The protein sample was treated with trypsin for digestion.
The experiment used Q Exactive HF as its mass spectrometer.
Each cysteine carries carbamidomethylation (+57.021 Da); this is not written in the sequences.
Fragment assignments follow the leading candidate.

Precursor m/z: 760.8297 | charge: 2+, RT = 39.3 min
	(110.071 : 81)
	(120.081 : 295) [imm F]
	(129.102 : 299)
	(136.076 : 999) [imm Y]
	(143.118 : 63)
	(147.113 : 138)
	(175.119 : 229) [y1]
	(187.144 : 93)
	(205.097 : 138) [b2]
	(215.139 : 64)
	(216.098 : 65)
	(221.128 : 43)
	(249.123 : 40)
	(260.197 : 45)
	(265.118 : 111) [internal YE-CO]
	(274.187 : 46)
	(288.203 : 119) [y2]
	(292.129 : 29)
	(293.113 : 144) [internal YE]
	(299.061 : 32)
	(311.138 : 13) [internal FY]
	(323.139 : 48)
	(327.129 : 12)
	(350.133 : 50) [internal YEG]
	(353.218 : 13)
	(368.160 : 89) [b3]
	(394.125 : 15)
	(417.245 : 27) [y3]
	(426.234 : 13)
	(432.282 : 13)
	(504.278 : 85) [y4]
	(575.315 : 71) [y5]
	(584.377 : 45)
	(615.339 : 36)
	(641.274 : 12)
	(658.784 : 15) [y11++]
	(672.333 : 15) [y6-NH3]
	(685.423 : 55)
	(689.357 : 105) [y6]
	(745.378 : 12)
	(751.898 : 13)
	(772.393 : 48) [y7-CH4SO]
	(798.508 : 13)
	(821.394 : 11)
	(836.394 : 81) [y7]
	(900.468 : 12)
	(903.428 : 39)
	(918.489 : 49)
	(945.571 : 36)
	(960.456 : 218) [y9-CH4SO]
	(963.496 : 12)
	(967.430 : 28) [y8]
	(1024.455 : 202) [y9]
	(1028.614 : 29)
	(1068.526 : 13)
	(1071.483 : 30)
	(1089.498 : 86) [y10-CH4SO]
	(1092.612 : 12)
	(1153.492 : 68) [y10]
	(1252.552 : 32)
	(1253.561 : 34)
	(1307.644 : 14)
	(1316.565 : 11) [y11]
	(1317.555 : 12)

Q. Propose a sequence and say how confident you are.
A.
  GFYEGMM(ox)NASELR, 0.98

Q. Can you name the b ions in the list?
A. b2 and b3.

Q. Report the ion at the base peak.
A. Ion imm Y is the peak at m/z 136.076: the immonium ion of tyrosine.

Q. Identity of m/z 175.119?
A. Ion y1 is the peak at m/z 175.119: the last residue (R), charge 1+.